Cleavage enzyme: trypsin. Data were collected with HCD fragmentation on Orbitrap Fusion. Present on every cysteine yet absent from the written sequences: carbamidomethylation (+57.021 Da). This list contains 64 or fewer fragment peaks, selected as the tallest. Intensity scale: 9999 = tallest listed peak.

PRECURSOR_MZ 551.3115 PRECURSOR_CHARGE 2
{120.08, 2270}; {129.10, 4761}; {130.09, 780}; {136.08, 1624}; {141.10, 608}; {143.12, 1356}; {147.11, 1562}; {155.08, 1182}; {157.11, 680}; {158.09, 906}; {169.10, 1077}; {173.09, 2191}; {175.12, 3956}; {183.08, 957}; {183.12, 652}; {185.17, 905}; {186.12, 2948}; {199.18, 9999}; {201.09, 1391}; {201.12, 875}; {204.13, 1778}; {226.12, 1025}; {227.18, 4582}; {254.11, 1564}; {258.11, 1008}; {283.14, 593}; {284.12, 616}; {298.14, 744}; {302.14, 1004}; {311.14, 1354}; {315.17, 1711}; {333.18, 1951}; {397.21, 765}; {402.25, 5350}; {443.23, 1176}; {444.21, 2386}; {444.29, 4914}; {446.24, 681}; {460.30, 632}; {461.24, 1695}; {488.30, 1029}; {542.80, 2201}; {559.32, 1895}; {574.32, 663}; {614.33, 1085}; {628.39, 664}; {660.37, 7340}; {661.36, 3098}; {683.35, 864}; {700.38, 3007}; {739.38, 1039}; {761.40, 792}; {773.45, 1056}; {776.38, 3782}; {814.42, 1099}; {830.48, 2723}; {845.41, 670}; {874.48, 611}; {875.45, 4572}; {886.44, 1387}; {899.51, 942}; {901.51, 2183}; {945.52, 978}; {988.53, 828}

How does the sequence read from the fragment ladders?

The precursor appears at m/z 551.3115 with charge 2+; its neutral mass is 1100.608 Da.

y series, C-terminal end first, starting from the mass of water plus a proton (19.018):
y1 147.11: +128.09 = K
y2 204.13: +57.02 = G
y3 333.18: +129.05 = E
y4 461.24: +128.06 = Q
y5 574.32: +113.08 = L/I
y6 661.36: +87.04 = S
y7 776.38: +115.02 = D
y8 875.45: +99.07 = V
y9 988.53: +113.08 = L/I
MH+ - last y ion: 113.09 = L/I

The matching peptide is LLVDSIQEGK; 1100.608 Da is its calculated mass. Telling L from I takes more than these masses.

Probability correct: 99%
Fragment annotation: 147.11 is y1, 204.13 is y2, 333.18 is y3, 461.24 is y4, 574.32 is y5, 661.36 is y6, 776.38 is y7, 875.45 is y8, 988.53 is y9, 227.18 is b2, 129.10 is y1-H2O, 130.09 is y1-NH3, 186.12 is y2-H2O, 315.17 is y3-H2O, 443.23 is y4-H2O, 444.21 is y4-NH3, 199.18 is a2, 542.80 is parent-NH3 2+, 284.12 is VDS-H2O internal, 302.14 is VDS internal
Looks chimeric with: EAAGITDGLVR, charge 2, m/z 551.30; its peaks: 175.12 is y1, 201.09 is b2, 444.29 is y4, 559.32 is y5, 660.37 is y6, 773.45 is y7, 830.48 is y8, 901.51 is y9